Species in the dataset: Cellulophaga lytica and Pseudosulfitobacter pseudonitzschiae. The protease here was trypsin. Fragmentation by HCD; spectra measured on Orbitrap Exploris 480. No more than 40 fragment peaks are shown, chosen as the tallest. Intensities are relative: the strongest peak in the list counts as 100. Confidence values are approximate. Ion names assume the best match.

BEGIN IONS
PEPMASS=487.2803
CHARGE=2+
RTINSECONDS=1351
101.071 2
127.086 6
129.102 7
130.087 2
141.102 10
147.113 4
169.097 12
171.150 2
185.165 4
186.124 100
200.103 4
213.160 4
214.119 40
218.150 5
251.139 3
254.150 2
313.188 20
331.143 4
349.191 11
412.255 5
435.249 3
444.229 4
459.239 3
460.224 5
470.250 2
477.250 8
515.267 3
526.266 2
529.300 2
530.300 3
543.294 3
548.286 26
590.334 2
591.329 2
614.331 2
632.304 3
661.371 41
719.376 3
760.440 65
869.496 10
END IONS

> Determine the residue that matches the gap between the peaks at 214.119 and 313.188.
The residue matching the gap of 99.069 is valine (V), residue mass 99.068.

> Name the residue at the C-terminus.
Lysine, i.e. K.

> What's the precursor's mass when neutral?
Subtract 1.00728 from the m/z and multiply the result by 2: 972.546 Da.

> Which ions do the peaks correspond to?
[(101.07, "Q immonium"), (129.10, "y1-H2O"), (130.09, "y1-NH3"), (147.11, "y1"), (185.17, "int VL-CO"), (186.12, "a2"), (200.10, "int AQ"), (213.16, "int VL"), (214.12, "b2"), (218.15, "y2"), (313.19, "b3"), (331.14, "int AQM"), (349.19, "y3"), (412.26, "int VLAQ"), (444.23, "int LAQM"), (459.24, "y4-H2O"), (460.22, "y4-NH3"), (477.25, "y4"), (548.29, "y5"), (661.37, "y6"), (760.44, "y7")]

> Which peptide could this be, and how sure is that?
NVVLAQMAK (0.99)

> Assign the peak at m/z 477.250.
The peak at m/z 477.250 is assigned to y4, which represents the last 4 residues (QMAK), charge 1+.

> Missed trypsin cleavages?
Missed sites: 0.